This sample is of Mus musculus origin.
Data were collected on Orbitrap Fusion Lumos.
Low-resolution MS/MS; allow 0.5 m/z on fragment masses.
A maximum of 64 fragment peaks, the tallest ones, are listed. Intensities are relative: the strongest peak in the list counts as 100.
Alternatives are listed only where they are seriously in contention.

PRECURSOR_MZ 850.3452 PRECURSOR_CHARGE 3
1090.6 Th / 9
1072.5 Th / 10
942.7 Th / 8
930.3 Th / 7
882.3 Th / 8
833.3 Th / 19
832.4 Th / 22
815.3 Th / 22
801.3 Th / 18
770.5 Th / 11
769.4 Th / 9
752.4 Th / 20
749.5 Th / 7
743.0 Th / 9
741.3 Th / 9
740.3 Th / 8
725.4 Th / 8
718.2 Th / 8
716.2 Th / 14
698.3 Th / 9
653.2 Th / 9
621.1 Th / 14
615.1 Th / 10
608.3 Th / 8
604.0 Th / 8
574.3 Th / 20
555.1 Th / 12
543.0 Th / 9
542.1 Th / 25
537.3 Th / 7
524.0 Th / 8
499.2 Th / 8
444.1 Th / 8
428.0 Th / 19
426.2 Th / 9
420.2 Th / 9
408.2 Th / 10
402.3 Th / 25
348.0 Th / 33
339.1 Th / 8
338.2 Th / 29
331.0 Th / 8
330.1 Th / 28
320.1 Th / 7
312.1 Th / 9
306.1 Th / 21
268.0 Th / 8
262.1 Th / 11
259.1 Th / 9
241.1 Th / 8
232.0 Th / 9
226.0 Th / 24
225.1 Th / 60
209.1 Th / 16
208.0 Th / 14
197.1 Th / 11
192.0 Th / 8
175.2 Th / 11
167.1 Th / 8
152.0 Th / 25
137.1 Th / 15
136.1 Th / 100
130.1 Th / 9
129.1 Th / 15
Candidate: SHLAEDSQTHS[Phospho]ADAADGSDGDLNR, probability 50%; or SHLAEDSQT[Phospho]HSADAADGSDGDLNR, probability 25%; or SHLAEDSQTHSADAADGS[Phospho]DGDLNR, probability 15%; or SHLAEDS[Phospho]QTHSADAADGSDGDLNR, probability 5%
From protein: Ankyrin-2 (Ank2, Q8C8R3) | Residues: 2701-2724 | Species: Mus musculus | Observed mass: 2548.014 Da
Fragment annotation, taking the likeliest candidate:
225.1  b2
338.2  b3
402.3  y3
815.3  y8-H2O
752.4  b15-H3PO4^2
574.3  y5
833.3  y8
801.3  b15^2
175.2  y1
197.1  a2
1090.6  y11
653.2  b6
740.3  b7
499.2  y4-H2O
882.3  b18-H3PO4^2
320.1  b3-H2O